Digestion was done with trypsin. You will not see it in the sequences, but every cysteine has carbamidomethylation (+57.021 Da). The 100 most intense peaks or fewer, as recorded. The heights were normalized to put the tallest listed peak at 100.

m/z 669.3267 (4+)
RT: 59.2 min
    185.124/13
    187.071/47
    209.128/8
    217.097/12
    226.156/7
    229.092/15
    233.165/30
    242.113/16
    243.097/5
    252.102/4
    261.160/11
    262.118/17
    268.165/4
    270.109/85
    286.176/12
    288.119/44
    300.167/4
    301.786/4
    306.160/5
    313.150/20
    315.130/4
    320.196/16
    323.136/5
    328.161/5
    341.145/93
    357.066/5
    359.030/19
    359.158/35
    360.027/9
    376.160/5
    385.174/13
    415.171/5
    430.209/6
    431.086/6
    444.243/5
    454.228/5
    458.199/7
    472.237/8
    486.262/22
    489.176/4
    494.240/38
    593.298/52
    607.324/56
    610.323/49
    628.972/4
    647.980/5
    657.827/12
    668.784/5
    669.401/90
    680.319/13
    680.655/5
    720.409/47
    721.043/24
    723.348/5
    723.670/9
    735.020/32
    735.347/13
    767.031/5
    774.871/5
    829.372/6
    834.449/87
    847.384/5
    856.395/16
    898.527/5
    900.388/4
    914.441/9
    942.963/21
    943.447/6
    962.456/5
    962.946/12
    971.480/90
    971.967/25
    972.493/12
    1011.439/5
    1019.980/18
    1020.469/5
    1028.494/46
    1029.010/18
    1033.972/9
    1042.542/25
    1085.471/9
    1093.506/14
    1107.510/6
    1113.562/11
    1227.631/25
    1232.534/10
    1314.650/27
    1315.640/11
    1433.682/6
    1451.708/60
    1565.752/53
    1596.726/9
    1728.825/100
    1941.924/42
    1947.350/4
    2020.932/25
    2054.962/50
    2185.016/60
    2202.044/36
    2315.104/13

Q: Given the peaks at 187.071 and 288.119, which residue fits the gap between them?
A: The step is 101.048; threonine (T) has residue mass 101.048 and matches it.

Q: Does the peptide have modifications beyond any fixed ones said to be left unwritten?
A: None to report.

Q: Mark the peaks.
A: [(306.160, "y2"), (494.240, "y4"), (607.324, "y5"), (720.409, "y6"), (834.449, "y7"), (486.262, "y8 2+"), (1042.542, "y9"), (1113.562, "y10"), (1227.631, "y11"), (1314.650, "y12"), (657.827, "y12 2+"), (1451.708, "y13"), (1565.752, "y14"), (1728.825, "y15"), (914.441, "y16 2+"), (942.963, "y17 2+"), (628.972, "y17 3+"), (1941.924, "y18"), (971.480, "y18 2+"), (647.980, "y18 3+"), (1028.494, "y19 2+"), (735.020, "y20 3+"), (187.071, "b2"), (288.119, "b3"), (359.158, "b4"), (472.237, "b5"), (847.384, "b9"), (1433.682, "y13-H2O"), (774.871, "y14-NH3 2+"), (856.395, "y15-NH3 2+"), (962.456, "y18-H2O 2+"), (962.946, "y18-NH3 2+"), (1019.980, "y19-NH3 2+"), (2185.016, "y20-H2O"), (1093.506, "y20-NH3 2+"), (270.109, "b3-H2O"), (341.145, "b4-H2O"), (454.228, "b5-H2O"), (829.372, "b9-H2O"), (444.243, "a5"), (229.092, "int(NGG)"), (233.165, "int(IF-CO)"), (261.160, "int(IF)"), (262.118, "int(FN)"), (268.165, "int(TAI-H2O)"), (286.176, "int(TAI)"), (328.161, "int(NGGV)"), (376.160, "int(FNGG)"), (415.171, "int(YNH)")]

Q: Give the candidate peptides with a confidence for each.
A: DATAIFNGGVYNHSNAAHNLLSTMR
P(correct): 0.99
Other contenders: nothing close